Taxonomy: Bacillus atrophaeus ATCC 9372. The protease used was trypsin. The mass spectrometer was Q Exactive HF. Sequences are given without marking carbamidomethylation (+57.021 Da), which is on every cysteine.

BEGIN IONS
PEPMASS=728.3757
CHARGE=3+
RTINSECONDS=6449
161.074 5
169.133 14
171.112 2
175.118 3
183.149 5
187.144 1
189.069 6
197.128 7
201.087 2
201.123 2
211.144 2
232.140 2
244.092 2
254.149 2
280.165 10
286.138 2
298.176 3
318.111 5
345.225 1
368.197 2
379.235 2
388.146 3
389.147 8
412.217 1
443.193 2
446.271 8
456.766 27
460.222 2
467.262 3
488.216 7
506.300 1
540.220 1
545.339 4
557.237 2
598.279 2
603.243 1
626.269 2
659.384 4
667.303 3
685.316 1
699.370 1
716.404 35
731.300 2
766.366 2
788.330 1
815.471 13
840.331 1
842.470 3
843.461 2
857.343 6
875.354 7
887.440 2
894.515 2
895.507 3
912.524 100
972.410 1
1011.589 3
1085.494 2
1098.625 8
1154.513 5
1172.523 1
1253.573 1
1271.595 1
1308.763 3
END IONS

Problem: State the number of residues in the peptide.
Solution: Residue count: 22.

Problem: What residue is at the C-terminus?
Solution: Arginine (R)

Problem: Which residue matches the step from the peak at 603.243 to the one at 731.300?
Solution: Gap: 128.057 | Match: glutamine (Q) | Residue mass: 128.059

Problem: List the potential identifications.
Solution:
1. GMEAVDQGSPISVPVGNVTLGR 0.99

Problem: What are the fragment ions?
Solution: 912.524 -> y_9; 716.404 -> y_7; 456.766 -> y_9^2; 169.133 -> int. VP-CO; 815.471 -> y_8; 280.165 -> int. SPI-H2O; 446.271 -> y_4; 1098.625 -> y_11; 389.147 -> b_4; 197.128 -> int. VP; 875.354 -> b_9; 488.216 -> b_5; 189.069 -> b_2; 857.343 -> b_9-H2O; 183.149 -> int. PI-CO; 161.074 -> a_2; 1154.513 -> b_12-H2O; 318.111 -> b_3; 659.384 -> y_6; 545.339 -> y_5; 175.118 -> y_1; 298.176 -> int. SPI; 388.146 -> int. DQGS; 1308.763 -> y_13; 467.262 -> int. PVGNV; 1011.589 -> y_10; 460.222 -> a_5; 731.300 -> b_7; 171.112 -> int. AV; 254.149 -> int. PVG; 244.092 -> int. DQ; 232.140 -> y_2; 201.123 -> int. IS; 286.138 -> int. AVD; 211.144 -> int. PI; 201.087 -> int. EA; 1085.494 -> b_11; 894.515 -> y_9-H2O; 345.225 -> y_3; 788.330 -> b_8; 603.243 -> b_6; 506.300 -> y_10^2; 1172.523 -> b_12; 1253.573 -> b_13-H2O; 972.410 -> b_10; 699.370 -> y_7-NH3; 1271.595 -> b_13

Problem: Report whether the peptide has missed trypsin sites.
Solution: Missed cleavages: none.

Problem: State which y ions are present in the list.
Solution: y1, y2, y3, y4, y5, y6, y7, y8, y9, y10, y11 and y13.

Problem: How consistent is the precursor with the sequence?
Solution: Expected m/z 728.3757; deviation 0.0 ppm.